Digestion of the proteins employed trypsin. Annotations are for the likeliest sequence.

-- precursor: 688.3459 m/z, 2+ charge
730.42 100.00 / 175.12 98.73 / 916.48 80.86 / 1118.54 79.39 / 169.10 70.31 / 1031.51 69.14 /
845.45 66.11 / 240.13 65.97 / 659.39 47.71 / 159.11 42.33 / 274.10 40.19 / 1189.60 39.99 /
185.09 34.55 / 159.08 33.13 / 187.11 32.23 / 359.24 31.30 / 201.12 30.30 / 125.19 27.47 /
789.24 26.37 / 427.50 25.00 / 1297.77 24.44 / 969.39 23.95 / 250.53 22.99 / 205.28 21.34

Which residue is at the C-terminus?
Arginine (R)

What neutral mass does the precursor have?
1374.677 Da, the result of (m/z minus 1.00728) times 2.

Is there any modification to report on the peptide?
No, nothing to report.

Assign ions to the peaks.
| m/z | ion |
|---|---|
| 175.12 | y1 +R |
| 359.24 | y3 +AI |
| 659.39 | y6 +SNV |
| 730.42 | y7 +A |
| 845.45 | y8 +D |
| 916.48 | y9 +A |
| 1031.51 | y10 +D |
| 1118.54 | y11 +S |
| 1189.60 | y12 +A |
| 187.11 | b2 +VS |
| 169.10 | b2-H2O |
| 240.13 | b3-H2O |
| 159.11 | a2 |
| 159.08 | int SA |
| 274.10 | int ASD |

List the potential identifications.
VSASDADASNVAIR, confident, 99%

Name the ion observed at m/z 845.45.
The peak at m/z 845.45 is assigned to y8, which represents the last 8 residues (DASNVAIR), charge 1+.

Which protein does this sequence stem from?
protein-tyrosine-phosphatase (PTSG_11235, F2USU1, Salpingoeca rosetta), residues 6640 to 6653.

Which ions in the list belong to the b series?
b2.

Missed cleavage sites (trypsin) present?
None were missed.